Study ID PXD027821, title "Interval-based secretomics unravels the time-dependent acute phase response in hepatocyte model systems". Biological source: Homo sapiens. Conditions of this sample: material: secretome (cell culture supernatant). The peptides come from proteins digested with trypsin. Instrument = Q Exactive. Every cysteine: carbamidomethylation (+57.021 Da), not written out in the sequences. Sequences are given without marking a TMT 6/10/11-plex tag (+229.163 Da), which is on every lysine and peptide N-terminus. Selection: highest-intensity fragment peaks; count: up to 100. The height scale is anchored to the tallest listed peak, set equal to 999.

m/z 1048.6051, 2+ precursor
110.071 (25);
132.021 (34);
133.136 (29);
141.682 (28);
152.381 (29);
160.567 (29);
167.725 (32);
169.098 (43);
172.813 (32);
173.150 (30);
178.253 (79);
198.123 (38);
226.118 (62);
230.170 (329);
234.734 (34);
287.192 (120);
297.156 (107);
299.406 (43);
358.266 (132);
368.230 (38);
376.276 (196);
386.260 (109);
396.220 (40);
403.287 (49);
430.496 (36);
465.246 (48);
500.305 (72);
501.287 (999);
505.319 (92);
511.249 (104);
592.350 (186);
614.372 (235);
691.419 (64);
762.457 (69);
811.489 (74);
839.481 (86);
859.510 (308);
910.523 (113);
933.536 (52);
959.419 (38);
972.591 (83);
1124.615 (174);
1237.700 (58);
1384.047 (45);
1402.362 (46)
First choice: GVN(+0.98)LPGAAVDLPAVSEK
Posterior probability: 0.99
Also possible: none
Elemental formula: C88[13C]8H160N20[15N]2O29
Mass error: +1.2 ppm
Explained intensity: 80%
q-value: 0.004
Taxon: Homo sapiens
Peak identities: PA internal = 169.098, PGA internal = 226.118, whole tag = 230.170, b1 = 287.192, PGAA internal = 297.156, a2 = 358.266, y1 = 376.276, b2 = 386.260, b3 = 501.287, y2 = 505.319, PGAAVD internal = 511.249, y3 = 592.350, b4 = 614.372, y4 = 691.419, y5 = 762.457, a7 = 811.489, b7 = 839.481, y6 = 859.510, b8 = 910.523, y7 = 972.591, b10 = 1124.615, b11 = 1237.700